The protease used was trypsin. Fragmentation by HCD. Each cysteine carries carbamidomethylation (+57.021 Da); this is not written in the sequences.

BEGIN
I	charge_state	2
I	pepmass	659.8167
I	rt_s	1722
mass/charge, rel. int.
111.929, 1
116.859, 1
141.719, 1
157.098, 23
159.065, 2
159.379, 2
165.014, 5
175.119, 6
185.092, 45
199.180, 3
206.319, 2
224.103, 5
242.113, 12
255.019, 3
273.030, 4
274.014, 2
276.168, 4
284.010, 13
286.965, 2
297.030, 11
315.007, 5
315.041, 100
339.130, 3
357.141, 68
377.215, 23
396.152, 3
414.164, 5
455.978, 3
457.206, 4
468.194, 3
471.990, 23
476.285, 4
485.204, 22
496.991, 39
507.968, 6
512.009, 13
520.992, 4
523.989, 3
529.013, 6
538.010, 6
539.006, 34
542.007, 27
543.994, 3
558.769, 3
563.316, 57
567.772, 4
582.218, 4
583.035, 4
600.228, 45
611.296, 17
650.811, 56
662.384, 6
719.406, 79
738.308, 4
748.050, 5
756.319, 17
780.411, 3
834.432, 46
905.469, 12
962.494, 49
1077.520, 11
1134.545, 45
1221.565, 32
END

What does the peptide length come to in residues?
Length: 14 residues.

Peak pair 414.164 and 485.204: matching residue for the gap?
The gap comes to 71.040. The residue that fits is alanine (A), residue mass 71.037.

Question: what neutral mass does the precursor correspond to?
Using (m/z − 1.00728) × 2, the mass is 1317.619 Da.

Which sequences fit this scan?
PSGDGADGVSVTTR, very strong, 99%

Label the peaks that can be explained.
175.119 (y(1)), 276.168 (y(2)), 377.215 (y(3)), 476.285 (y(4)), 563.316 (y(5)), 662.384 (y(6)), 719.406 (y(7)), 834.432 (y(8)), 905.469 (y(9)), 962.494 (y(10)), 1077.520 (y(11)), 1134.545 (y(12)), 567.772 (y(12)(2+)), 1221.565 (y(13)), 611.296 (y(13)(2+)), 185.092 (b(2)), 242.113 (b(3)), 357.141 (b(4)), 414.164 (b(5)), 485.204 (b(6)), 600.228 (b(7)), 756.319 (b(9)), 558.769 (y(12)-18(2+)), 224.103 (b(3)-18), 339.130 (b(4)-18), 396.152 (b(5)-18), 582.218 (b(7)-18), 738.308 (b(9)-18), 157.098 (a(2)), 457.206 (a(6)), 650.811 (precursor-18(2+))

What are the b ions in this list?
b2, b3, b4, b5, b6, b7 and b9.

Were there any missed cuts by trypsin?
Zero missed sites.

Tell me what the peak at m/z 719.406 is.
Ion y(7) is the peak at m/z 719.406: the last 7 residues (GVSVTTR), charge 1+.